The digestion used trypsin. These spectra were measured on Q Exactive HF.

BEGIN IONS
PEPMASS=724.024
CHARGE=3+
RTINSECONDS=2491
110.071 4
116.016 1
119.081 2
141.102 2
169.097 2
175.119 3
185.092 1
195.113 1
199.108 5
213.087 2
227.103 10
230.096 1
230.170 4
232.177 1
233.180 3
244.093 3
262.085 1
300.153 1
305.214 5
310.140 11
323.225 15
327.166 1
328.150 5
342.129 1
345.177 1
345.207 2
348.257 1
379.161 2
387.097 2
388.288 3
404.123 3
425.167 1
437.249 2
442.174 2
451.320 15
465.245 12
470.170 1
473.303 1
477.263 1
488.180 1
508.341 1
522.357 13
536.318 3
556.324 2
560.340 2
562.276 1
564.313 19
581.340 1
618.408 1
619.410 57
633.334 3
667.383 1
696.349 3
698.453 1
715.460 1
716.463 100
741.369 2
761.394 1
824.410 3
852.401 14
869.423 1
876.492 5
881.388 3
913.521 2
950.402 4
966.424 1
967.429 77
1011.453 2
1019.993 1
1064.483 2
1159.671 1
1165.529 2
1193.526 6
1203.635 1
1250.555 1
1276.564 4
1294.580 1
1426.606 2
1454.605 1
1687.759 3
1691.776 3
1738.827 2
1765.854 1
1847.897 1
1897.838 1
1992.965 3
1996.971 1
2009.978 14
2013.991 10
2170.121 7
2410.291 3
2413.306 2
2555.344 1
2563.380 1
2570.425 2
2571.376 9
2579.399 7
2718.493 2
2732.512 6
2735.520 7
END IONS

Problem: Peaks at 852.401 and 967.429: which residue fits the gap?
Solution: A gap of 115.028 fits aspartate (D), residue mass 115.027.

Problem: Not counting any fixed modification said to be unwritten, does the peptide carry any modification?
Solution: Yes, namely a TMTpro tag on the N-terminus, carbamidomethylation on C1, carbamidomethylation on C3, carbamidomethylation on C9 and a TMTpro tag on K13.

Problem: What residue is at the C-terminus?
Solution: Lysine [K].

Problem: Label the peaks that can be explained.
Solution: y4 = 716.463, b5 = 967.429, y3 = 619.410, b2 = 564.313, y1 = 451.320, b4 = 852.401, y2 = 522.357, b1 = 465.245, internal-PET-H2O = 310.140, internal-PE = 227.103, b7 = 1193.526, tag ion = 305.214, internal-PET = 328.150, y5 = 876.492, internal-PE-CO = 199.108, b5-NH3 = 950.402, b8-H2O = 1276.564, a2 = 536.318, a3 = 696.349, internal-C(+57.02)QD = 404.123, a4 = 824.410, internal-QD = 244.093, b6 = 1064.483, internal-DP = 213.087, a7 = 1165.529, internal-PA = 169.097, a1 = 437.249, a9 = 1426.606, internal-PA-CO = 141.102, b8 = 1294.580, internal-DPE = 342.129, internal-DP-CO = 185.092, internal-PETC(+57.02) = 488.180, internal-PP = 195.113, y8 = 1203.635, b9 = 1454.605, internal-TC(+57.02) = 262.085, y4-H2O = 698.453

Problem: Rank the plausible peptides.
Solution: (+304.21)-C(+57.02)VC(+57.02)QDPETC(+57.02)PPAK(+304.21) (99%)

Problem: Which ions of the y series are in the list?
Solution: y1, y2, y3, y4, y5 and y8.

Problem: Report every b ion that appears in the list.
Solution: b1, b2, b4, b5, b6, b7, b8 and b9.

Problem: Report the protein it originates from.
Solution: SPARC-like protein 1 (Sparcl1, P24054), residues 424 to 436.